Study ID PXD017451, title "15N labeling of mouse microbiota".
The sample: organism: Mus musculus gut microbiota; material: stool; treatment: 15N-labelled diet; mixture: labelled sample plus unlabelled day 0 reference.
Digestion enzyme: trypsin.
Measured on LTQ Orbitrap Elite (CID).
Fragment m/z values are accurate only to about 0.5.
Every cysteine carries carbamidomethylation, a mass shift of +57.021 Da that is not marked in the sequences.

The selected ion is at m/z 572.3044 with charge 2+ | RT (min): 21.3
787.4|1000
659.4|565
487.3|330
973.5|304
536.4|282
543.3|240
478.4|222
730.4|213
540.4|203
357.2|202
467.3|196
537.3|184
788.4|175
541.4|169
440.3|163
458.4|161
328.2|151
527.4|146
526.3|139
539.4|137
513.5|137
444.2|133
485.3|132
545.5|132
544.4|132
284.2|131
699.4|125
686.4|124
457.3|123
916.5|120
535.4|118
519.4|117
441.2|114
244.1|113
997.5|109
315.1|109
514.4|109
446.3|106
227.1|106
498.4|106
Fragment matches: b4 357.2, y4 446.3, a6 457.3, b6-H2O 467.3, b6 485.3, y10(2+) 487.3, y6 659.4, y7 730.4, y8 787.4, y8 M+1 788.4, y9 916.5, y10 973.5, b11 997.5
Call: GLGEGAVNEAVK, confident, 99%
Elemental formula: C48H82N14O18
Monoisotopic mass: 1142.5932 Da
Intensity explained: 47%
Cleavages seen: 7 of 11
Precursor neutral mass: 1142.594 Da
Specificity: one end was not made by the enzyme
Order taken from the database: G1-L2, V7-N8, E9-V11